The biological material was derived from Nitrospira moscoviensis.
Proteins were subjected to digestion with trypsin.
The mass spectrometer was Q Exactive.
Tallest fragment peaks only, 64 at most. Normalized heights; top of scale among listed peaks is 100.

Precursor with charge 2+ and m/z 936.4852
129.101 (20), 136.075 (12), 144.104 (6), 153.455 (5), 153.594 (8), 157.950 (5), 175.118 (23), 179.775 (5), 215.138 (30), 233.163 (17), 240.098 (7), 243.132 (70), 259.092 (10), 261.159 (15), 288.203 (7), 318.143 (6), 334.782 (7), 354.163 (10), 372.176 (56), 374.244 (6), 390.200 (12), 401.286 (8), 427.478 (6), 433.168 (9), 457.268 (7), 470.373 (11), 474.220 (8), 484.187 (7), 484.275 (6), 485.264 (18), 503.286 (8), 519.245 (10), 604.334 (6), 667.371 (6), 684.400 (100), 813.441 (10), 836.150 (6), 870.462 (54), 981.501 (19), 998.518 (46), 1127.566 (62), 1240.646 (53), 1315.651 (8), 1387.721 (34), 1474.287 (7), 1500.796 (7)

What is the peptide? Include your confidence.
LEELFLEQGEPGEIIR - very strong, 99%

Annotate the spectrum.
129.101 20 none
136.075 12 none
144.104 6 none
153.455 5 none
153.594 8 none
157.950 5 none
175.118 23 y1
179.775 5 none
215.138 30 a2
233.163 17 internal-LF-CO
240.098 7 none
243.132 70 b2
259.092 10 internal-EE
261.159 15 internal-LF
288.203 7 y2
318.143 6 none
334.782 7 none
354.163 10 b3-H2O
372.176 56 b3
374.244 6 internal-LFL
390.200 12 internal-ELF
401.286 8 y3
427.478 6 none
433.168 9 none
457.268 7 none
470.373 11 none
474.220 8 none
484.187 7 none
484.275 6 none
485.264 18 b4
503.286 8 internal-ELFL
519.245 10 internal-EELF
604.334 6 none
667.371 6 y6-NH3
684.400 100 y6
813.441 10 y7
836.150 6 none
870.462 54 y8
981.501 19 y9-NH3
998.518 46 y9
1127.566 62 y10
1240.646 53 y11
1315.651 8 none
1387.721 34 y12
1474.287 7 none
1500.796 7 y13

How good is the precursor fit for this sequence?
The calculated m/z equals 936.4911; accordingly, the error equals -6.3 ppm.